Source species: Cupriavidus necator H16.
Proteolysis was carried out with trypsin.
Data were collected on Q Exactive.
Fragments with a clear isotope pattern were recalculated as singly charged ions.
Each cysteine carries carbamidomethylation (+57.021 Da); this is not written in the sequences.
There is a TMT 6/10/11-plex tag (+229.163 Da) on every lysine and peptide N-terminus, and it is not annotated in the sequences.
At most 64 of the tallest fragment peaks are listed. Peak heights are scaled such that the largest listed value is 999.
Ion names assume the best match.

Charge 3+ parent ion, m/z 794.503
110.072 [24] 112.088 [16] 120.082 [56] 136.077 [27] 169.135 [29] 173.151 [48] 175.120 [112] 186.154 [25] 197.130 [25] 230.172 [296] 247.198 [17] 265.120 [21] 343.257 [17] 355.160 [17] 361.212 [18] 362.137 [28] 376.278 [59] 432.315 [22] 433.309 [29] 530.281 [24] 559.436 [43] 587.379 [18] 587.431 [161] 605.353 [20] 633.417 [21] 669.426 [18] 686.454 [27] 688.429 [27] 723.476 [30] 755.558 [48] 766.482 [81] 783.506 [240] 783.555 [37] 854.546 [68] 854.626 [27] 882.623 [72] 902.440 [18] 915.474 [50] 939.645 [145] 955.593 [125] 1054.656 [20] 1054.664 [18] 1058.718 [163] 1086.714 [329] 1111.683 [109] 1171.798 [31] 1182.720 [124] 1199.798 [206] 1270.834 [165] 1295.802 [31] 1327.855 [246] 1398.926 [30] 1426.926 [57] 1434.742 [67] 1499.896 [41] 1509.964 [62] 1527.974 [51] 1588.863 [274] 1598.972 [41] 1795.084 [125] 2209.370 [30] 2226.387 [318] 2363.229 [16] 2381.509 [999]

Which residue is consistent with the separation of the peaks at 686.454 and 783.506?
The spacing of 97.052 matches proline (P), whose residue mass is 97.053.

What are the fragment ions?
y1 +R 175.12
y4 +PGK 686.45
y5 +P 783.51
y6 +A 854.55
y7 +T 955.59
y8 +V 1054.66
y9 +G 1111.68
y10 +A 1182.72
y11 +I 1295.80
y13 +GF 1499.90
y16 +PVV 1795.08
b1 +K 587.43
b3 +PV 783.56
b4 +V 882.62
b5 +G 939.65
b6 +F 1086.71
b7 +I 1199.80
b8 +A 1270.83
b9 +G 1327.86
b10 +V 1426.93
b11 +T 1527.97
y4-NH3 669.43
y5-NH3 766.48
b11-H2O 1509.96
a1 559.44
a3 755.56
a4 854.63
a6 1058.72
a7 1171.80
a10 1398.93
p 2381.51
internal PV-CO 169.14
internal PV 197.13
imm. R-NH3 112.09
imm. F 120.08
intact tag 230.17

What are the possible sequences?
KPVVGFIAGVTAPPGKR
P(correct): 99%